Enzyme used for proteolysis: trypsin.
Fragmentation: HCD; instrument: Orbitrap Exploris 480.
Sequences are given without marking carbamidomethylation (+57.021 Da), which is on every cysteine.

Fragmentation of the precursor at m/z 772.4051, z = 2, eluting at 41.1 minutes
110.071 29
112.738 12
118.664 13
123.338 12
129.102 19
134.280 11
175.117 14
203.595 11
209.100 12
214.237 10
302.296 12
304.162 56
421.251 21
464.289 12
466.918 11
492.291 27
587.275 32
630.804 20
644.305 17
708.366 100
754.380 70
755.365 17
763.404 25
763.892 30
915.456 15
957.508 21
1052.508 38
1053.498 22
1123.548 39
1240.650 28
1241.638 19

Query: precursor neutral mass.
The expression (m/z − 1.00728) × 2 evaluates to 1542.796 Da.

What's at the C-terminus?
R = arginine.

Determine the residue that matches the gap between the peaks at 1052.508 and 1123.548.
Delta = 71.040; match: alanine (A) (residue mass 71.037).

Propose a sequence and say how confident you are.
{"LAVHAHNTLPADER": "99%"}

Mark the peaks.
[(110.071, "imm. H"), (175.117, "y1"), (304.162, "y2"), (421.251, "b4"), (492.291, "b5"), (587.275, "y5"), (630.804, "y11^2+"), (763.404, "p-H2O^2+"), (763.892, "p-NH3^2+"), (915.456, "y8"), (957.508, "b9"), (1052.508, "y9"), (1123.548, "y10"), (1240.650, "b12")]